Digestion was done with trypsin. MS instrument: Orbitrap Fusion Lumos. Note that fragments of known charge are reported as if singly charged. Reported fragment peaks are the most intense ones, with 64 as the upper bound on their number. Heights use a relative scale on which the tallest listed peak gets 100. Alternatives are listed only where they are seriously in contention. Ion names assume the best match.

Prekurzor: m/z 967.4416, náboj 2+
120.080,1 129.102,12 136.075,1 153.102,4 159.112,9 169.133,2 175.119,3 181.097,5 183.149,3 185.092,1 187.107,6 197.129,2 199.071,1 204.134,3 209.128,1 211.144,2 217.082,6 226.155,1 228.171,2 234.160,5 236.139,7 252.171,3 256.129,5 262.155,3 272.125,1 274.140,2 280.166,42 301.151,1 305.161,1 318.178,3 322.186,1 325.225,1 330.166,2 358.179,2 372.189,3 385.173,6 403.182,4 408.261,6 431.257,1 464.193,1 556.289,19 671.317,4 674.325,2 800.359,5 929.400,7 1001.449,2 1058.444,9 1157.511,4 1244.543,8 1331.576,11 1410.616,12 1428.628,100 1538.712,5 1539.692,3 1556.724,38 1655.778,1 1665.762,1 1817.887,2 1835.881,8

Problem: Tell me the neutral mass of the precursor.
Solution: 1932.869 Da, obtained as 2 × (m/z − 1.00728).

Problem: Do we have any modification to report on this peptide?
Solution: Yes, list phosphorylation on T1.

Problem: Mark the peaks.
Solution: y(1)+ = 175.119 | y(2)+ = 322.186 | y(4)+ = 556.289 | y(5)+ = 671.317 | y(6)+ = 800.359 | y(7)+ = 929.400 | y(8)+ = 1058.444 | y(9)+ = 1157.511 | y(10)+ = 1244.543 | y(11)+ = 1331.576 | y(12)+ = 1428.628 | y(13)+ = 1556.724 | y(14)+ = 1655.778 | y(2)-NH3+ = 305.161 | y(12)-H2O+ = 1410.616 | y(13)-H2O+ = 1538.712 | y(13)-NH3+ = 1539.692 | b(2)-H3PO4+ = 181.097 | b(3)-H3PO4+ = 280.166 | b(4)-H3PO4+ = 408.261 | internal SV-CO = 159.112 | internal PV-CO = 169.133 | internal PS = 185.092 | internal SV = 187.107 | internal PV = 197.129 | internal KP = 226.155 | internal VK = 228.171 | internal SSV-H2O = 256.129 | internal PSS = 272.125 | internal SSV = 274.140 | internal PVK = 325.225 | internal SSVE = 403.182 | imm(F) = 120.080

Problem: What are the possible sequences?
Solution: T(ph)PVKPSSVEEEDSFFR
Reliability: good

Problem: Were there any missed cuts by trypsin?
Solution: Zero missed sites.

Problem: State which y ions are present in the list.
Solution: y1, y2, y4, y5, y6, y7, y8, y9, y10, y11, y12, y13 and y14.